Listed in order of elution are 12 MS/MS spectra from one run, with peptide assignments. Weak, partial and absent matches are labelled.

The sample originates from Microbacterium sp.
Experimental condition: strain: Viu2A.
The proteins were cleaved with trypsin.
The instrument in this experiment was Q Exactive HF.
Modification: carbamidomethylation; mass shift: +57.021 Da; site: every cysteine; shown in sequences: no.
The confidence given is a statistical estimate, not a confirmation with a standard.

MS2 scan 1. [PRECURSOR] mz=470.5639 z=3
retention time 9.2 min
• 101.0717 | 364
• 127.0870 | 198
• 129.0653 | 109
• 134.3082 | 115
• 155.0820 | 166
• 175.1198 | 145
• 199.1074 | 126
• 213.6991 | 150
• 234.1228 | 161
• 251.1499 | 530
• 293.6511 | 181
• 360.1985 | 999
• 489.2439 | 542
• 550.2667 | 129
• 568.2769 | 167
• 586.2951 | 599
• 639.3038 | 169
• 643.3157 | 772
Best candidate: IHSTEAQGPEGGAR (confident, 99%)
Precursor error: +0.3 ppm | From protein: Fe-S cluster assembly protein HesB (NMQ05_11975, A0ACD4B2H7) | Measured neutral mass: 1408.670 Da | Order taken from the database: I1-H2, S3-E5, G11-A13
Matched peaks:
• 101.0717 | 364 (imm Q)
• 127.0870 | 198 (internal GP-CO)
• 129.0653 | 109 (internal GA)
• 134.3082 | 115 (none)
• 155.0820 | 166 (internal GP)
• 175.1198 | 145 (y1)
• 199.1074 | 126 (none)
• 213.6991 | 150 (none)
• 234.1228 | 161 (none)
• 251.1499 | 530 (b2)
• 293.6511 | 181 (y6++)
• 360.1985 | 999 (y4)
• 489.2439 | 542 (y5)
• 550.2667 | 129 (b5-H2O)
• 568.2769 | 167 (b5)
• 586.2951 | 599 (y6)
• 639.3038 | 169 (b6)
• 643.3157 | 772 (y7)

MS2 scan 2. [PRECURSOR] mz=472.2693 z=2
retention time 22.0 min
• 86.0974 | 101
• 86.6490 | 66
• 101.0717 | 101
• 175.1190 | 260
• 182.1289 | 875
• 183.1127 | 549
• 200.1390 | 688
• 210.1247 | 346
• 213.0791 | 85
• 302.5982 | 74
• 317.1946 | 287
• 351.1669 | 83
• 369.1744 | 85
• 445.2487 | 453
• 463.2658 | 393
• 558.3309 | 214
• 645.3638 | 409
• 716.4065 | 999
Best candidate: QVASIQAAR (confident, 99%)
Precursor error: -0.7 ppm | From protein: 50S ribosomal protein L9 (rplI, A0ACD4B6M7) | Measured neutral mass: 942.524 Da | Order taken from the database: Q1-V2
Matched peaks:
• 86.0974 | 101 (imm L/I)
• 86.6490 | 66 (none)
• 101.0717 | 101 (a1)
• 175.1190 | 260 (y1)
• 182.1289 | 875 (none)
• 183.1127 | 549 (none)
• 200.1390 | 688 (a2)
• 210.1247 | 346 (b2-H2O)
• 213.0791 | 85 (none)
• 302.5982 | 74 (none)
• 317.1946 | 287 (y3)
• 351.1669 | 83 (none)
• 369.1744 | 85 (b4-NH3)
• 445.2487 | 453 (y4)
• 463.2658 | 393 (p-H2O++)
• 558.3309 | 214 (y5)
• 645.3638 | 409 (y6)
• 716.4065 | 999 (y7)

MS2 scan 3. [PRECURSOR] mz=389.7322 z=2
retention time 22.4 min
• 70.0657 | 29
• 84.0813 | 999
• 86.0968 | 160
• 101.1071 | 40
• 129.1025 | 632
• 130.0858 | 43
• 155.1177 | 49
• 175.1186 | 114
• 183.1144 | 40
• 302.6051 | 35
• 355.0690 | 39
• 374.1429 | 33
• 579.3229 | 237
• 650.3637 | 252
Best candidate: KAGFLSR (confident, 99%)
Precursor error: +0.2 ppm | Measured neutral mass: 777.450 Da | Order taken from the database: G3-S6
Matched peaks:
• 70.0657 | 29 (none)
• 84.0813 | 999 (imm K-NH3)
• 86.0968 | 160 (imm L/I)
• 101.1071 | 40 (a1)
• 129.1025 | 632 (none)
• 130.0858 | 43 (none)
• 155.1177 | 49 (none)
• 175.1186 | 114 (y1)
• 183.1144 | 40 (b2-NH3)
• 302.6051 | 35 (none)
• 355.0690 | 39 (none)
• 374.1429 | 33 (none)
• 579.3229 | 237 (y5)
• 650.3637 | 252 (y6)

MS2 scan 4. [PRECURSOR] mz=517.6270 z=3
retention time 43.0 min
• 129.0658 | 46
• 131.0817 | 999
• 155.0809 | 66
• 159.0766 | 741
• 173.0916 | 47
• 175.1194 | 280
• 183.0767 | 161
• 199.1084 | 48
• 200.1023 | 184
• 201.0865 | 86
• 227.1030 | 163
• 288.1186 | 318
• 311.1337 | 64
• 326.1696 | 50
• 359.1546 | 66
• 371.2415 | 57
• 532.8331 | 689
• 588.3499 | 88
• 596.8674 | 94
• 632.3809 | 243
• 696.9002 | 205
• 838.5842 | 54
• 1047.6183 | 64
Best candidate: SAEAQPEVIVRPVR (fairly confident, 90%)
Precursor error: +1.0 ppm | Measured neutral mass: 1549.859 Da | Order taken from the database: S1-A2, P6-R11, P12-V13
Matched peaks:
• 129.0658 | 46 (none)
• 131.0817 | 999 (a2)
• 155.0809 | 66 (none)
• 159.0766 | 741 (b2)
• 173.0916 | 47 (internal AE-CO)
• 175.1194 | 280 (y1)
• 183.0767 | 161 (internal AE-H2O)
• 199.1084 | 48 (internal PE-CO)
• 200.1023 | 184 (internal AQ)
• 201.0865 | 86 (internal AE)
• 227.1030 | 163 (internal PE)
• 288.1186 | 318 (b3)
• 311.1337 | 64 (none)
• 326.1696 | 50 (internal PEV)
• 359.1546 | 66 (b4)
• 371.2415 | 57 (y3)
• 532.8331 | 689 (y9++)
• 588.3499 | 88 (y10-NH3++)
• 596.8674 | 94 (y10++)
• 632.3809 | 243 (y11++)
• 696.9002 | 205 (y12++)
• 838.5842 | 54 (none)
• 1047.6183 | 64 (y9-NH3)

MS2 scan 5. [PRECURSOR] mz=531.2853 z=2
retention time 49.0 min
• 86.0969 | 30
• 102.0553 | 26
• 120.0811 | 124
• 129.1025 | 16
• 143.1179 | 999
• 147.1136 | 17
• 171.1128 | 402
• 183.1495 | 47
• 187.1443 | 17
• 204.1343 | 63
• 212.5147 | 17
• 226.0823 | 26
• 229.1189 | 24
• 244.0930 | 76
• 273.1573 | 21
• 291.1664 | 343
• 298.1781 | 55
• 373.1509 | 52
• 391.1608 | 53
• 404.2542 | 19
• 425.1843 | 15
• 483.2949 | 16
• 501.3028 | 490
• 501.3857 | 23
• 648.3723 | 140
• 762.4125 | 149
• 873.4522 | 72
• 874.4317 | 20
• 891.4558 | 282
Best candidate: AVENFPISGK (confident, 99%)
Precursor error: +0.7 ppm | Measured neutral mass: 1060.556 Da | Order taken from the database: A1-V2
Matched peaks:
• 86.0969 | 30 (imm L/I)
• 102.0553 | 26 (imm E)
• 120.0811 | 124 (imm F)
• 129.1025 | 16 (y1-H2O)
• 143.1179 | 999 (a2)
• 147.1136 | 17 (y1)
• 171.1128 | 402 (b2)
• 183.1495 | 47 (none)
• 187.1443 | 17 (none)
• 204.1343 | 63 (y2)
• 212.5147 | 17 (none)
• 226.0823 | 26 (internal EN-H2O)
• 229.1189 | 24 (internal VE)
• 244.0930 | 76 (internal EN)
• 273.1573 | 21 (y3-H2O)
• 291.1664 | 343 (y3)
• 298.1781 | 55 (internal PIS)
• 373.1509 | 52 (internal ENF-H2O)
• 391.1608 | 53 (internal ENF)
• 404.2542 | 19 (y4)
• 425.1843 | 15 (none)
• 483.2949 | 16 (y5-H2O)
• 501.3028 | 490 (y5)
• 501.3857 | 23 (none)
• 648.3723 | 140 (y6)
• 762.4125 | 149 (y7)
• 873.4522 | 72 (y8-H2O)
• 874.4317 | 20 (y8-NH3)
• 891.4558 | 282 (y8)

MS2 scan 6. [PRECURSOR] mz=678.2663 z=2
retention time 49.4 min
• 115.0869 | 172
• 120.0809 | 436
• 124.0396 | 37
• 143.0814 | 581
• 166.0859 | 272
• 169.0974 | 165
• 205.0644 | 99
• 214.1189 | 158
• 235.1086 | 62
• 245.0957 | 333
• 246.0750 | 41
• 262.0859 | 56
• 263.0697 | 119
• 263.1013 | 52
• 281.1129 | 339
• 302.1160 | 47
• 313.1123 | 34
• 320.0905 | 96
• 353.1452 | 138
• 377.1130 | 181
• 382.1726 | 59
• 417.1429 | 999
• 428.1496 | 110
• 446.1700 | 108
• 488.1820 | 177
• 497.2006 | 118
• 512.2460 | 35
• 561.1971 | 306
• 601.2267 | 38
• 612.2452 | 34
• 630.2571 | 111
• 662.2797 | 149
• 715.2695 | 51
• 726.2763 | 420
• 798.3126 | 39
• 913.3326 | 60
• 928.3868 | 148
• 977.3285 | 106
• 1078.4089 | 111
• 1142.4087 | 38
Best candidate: AAAPM[Oxidation]GDPSGGM[Oxidation]DF (fairly confident, 90%)
Precursor error: +0.8 ppm | Measured neutral mass: 1354.518 Da | Order taken from the database: P4-D7, P8-G11
Matched peaks:
• 115.0869 | 172 (a2)
• 120.0809 | 436 (imm F)
• 124.0396 | 37 (none)
• 143.0814 | 581 (b2)
• 166.0859 | 272 (y1)
• 169.0974 | 165 (internal AP)
• 205.0644 | 99 (internal M[Oxidation]G)
• 214.1189 | 158 (b3)
• 235.1086 | 62 (none)
• 245.0957 | 333 (internal PM[Oxidation])
• 246.0750 | 41 (none)
• 262.0859 | 56 (internal GGM[Oxidation])
• 263.0697 | 119 (internal M[Oxidation]D)
• 263.1013 | 52 (y2-H2O)
• 281.1129 | 339 (y2)
• 302.1160 | 47 (internal PM[Oxidation]G)
• 313.1123 | 34 (none)
• 320.0905 | 96 (internal M[Oxidation]GD)
• 353.1452 | 138 (none)
• 377.1130 | 181 (internal GGM[Oxidation]D)
• 382.1726 | 59 (none)
• 417.1429 | 999 (internal PM[Oxidation]GD)
• 428.1496 | 110 (y3)
• 446.1700 | 108 (internal PSGGM[Oxidation])
• 488.1820 | 177 (none)
• 497.2006 | 118 (none)
• 512.2460 | 35 (none)
• 561.1971 | 306 (internal PSGGM[Oxidation]D)
• 601.2267 | 38 (internal PM[Oxidation]GDPS)
• 612.2452 | 34 (b7-H2O)
• 630.2571 | 111 (b7)
• 662.2797 | 149 (y7-CH4SO)
• 715.2695 | 51 (none)
• 726.2763 | 420 (y7)
• 798.3126 | 39 (none)
• 913.3326 | 60 (none)
• 928.3868 | 148 (b11)
• 977.3285 | 106 (none)
• 1078.4089 | 111 (y11-CH4SO)
• 1142.4087 | 38 (y11)

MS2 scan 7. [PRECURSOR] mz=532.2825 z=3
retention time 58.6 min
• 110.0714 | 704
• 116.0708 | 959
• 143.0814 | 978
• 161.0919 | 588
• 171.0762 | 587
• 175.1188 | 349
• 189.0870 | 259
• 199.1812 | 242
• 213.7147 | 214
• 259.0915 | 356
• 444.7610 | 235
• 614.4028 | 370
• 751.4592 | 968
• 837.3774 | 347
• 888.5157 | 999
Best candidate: STEEFIHHNLVLR (fairly confident, 90%)
Precursor error: -0.4 ppm | Measured neutral mass: 1593.826 Da | Order taken from the database: S1-T2, E3-I6, N9-L12
Matched peaks:
• 110.0714 | 704 (imm H)
• 116.0708 | 959 (none)
• 143.0814 | 978 (none)
• 161.0919 | 588 (a2)
• 171.0762 | 587 (b2-H2O)
• 175.1188 | 349 (y1)
• 189.0870 | 259 (b2)
• 199.1812 | 242 (none)
• 213.7147 | 214 (none)
• 259.0915 | 356 (internal EE)
• 444.7610 | 235 (y7++)
• 614.4028 | 370 (y5)
• 751.4592 | 968 (y6)
• 837.3774 | 347 (none)
• 888.5157 | 999 (y7)

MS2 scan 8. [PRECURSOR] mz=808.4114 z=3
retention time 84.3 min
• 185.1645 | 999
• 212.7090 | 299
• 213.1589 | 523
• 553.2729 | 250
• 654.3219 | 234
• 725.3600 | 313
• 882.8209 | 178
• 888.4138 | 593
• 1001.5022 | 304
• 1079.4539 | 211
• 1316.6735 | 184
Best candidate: VILGSGAEHETQSLIYATGSAYR (fairly confident, 90%)
Precursor error: -0.2 ppm | Measured neutral mass: 2422.212 Da | Order taken from the database: V1-I2, L3-L14, G19-R23
Matched peaks:
• 185.1645 | 999 (a2)
• 212.7090 | 299 (none)
• 213.1589 | 523 (b2)
• 553.2729 | 250 (y5)
• 654.3219 | 234 (y6)
• 725.3600 | 313 (y7)
• 882.8209 | 178 (none)
• 888.4138 | 593 (y8)
• 1001.5022 | 304 (y9)
• 1079.4539 | 211 (none)
• 1316.6735 | 184 (none)

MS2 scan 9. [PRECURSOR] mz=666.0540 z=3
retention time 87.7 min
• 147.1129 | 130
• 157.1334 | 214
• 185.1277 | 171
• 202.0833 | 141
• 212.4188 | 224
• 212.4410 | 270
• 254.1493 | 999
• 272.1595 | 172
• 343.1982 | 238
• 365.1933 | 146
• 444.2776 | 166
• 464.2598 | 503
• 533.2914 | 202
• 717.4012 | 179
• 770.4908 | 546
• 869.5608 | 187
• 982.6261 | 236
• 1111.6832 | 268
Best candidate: GTLAINSEVEIVGLRPTVK (fairly confident, 90%)
Precursor error: +1.9 ppm | From protein: Elongation factor Tu (tuf, A0ACD4B3X4) | Measured neutral mass: 1995.140 Da | Order taken from the database: G1-L3, I5-V9, G13-R15, P16-V18
Matched peaks:
• 147.1129 | 130 (y1)
• 157.1334 | 214 (internal LA-CO)
• 185.1277 | 171 (internal LA)
• 202.0833 | 141 (internal NS)
• 212.4188 | 224 (none)
• 212.4410 | 270 (none)
• 254.1493 | 999 (b3-H2O)
• 272.1595 | 172 (b3)
• 343.1982 | 238 (b4)
• 365.1933 | 146 (none)
• 444.2776 | 166 (y4)
• 464.2598 | 503 (none)
• 533.2914 | 202 (none)
• 717.4012 | 179 (none)
• 770.4908 | 546 (y7)
• 869.5608 | 187 (y8)
• 982.6261 | 236 (y9)
• 1111.6832 | 268 (y10)

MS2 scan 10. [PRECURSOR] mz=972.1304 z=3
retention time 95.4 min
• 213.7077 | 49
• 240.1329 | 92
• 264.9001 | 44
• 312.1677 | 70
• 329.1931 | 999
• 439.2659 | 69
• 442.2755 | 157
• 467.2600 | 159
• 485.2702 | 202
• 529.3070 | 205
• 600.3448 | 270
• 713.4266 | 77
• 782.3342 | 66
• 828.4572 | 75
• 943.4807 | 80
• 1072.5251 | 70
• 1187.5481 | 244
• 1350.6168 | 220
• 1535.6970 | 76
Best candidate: EKGAVPFTYTGDLGQYDEDDIASIPGR (fairly confident, 90%)
Precursor error: +0.9 ppm | From protein: Argininosuccinate synthase (argG, A0ACD4B6H0) | Measured neutral mass: 2913.369 Da | Order taken from the database: E1-V5, P6-L13, G14-Q15, P25-R27
Matched peaks:
• 213.7077 | 49 (none)
• 240.1329 | 92 (b2-H2O)
• 264.9001 | 44 (none)
• 312.1677 | 70 (y3-NH3)
• 329.1931 | 999 (y3)
• 439.2659 | 69 (none)
• 442.2755 | 157 (y4)
• 467.2600 | 159 (b5-H2O)
• 485.2702 | 202 (b5)
• 529.3070 | 205 (y5)
• 600.3448 | 270 (y6)
• 713.4266 | 77 (y7)
• 782.3342 | 66 (none)
• 828.4572 | 75 (y8)
• 943.4807 | 80 (y9)
• 1072.5251 | 70 (y10)
• 1187.5481 | 244 (y11)
• 1350.6168 | 220 (y12)
• 1535.6970 | 76 (y14)

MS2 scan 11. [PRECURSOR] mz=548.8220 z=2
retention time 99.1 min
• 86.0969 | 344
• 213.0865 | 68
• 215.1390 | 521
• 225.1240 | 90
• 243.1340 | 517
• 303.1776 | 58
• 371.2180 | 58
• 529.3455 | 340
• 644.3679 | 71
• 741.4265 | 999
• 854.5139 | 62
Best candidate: ELLPDLLAGR (confident, 99%)
Precursor error: +0.6 ppm | From protein: Acyl-CoA dehydrogenase family protein (NMQ05_09255, A0ACD4B1F0) | Measured neutral mass: 1095.629 Da | Order taken from the database: E1-L2, A8-R10
Matched peaks:
• 86.0969 | 344 (imm L/I)
• 213.0865 | 68 (internal PD)
• 215.1390 | 521 (a2)
• 225.1240 | 90 (b2-H2O)
• 243.1340 | 517 (b2)
• 303.1776 | 58 (y3)
• 371.2180 | 58 (y7++)
• 529.3455 | 340 (y5)
• 644.3679 | 71 (y6)
• 741.4265 | 999 (y7)
• 854.5139 | 62 (y8)

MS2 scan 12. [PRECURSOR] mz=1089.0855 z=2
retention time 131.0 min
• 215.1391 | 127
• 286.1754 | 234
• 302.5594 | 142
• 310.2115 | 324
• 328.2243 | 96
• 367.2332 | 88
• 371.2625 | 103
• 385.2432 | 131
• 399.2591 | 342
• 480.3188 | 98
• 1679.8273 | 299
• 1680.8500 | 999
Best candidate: LTLAVPEYSELTSIEDLVGK (tentative, 60%)
Measured neutral mass: 2176.156 Da
Matched peaks:
• 215.1391 | 127 (b2)
• 286.1754 | 234 (y3-NH3)
• 302.5594 | 142 (none)
• 310.2115 | 324 (b3-H2O)
• 328.2243 | 96 (b3)
• 367.2332 | 88 (none)
• 371.2625 | 103 (a4)
• 385.2432 | 131 (internal TLAV)
• 399.2591 | 342 (b4)
• 480.3188 | 98 (b5-H2O)
• 1679.8273 | 299 (y15)
• 1680.8500 | 999 (none)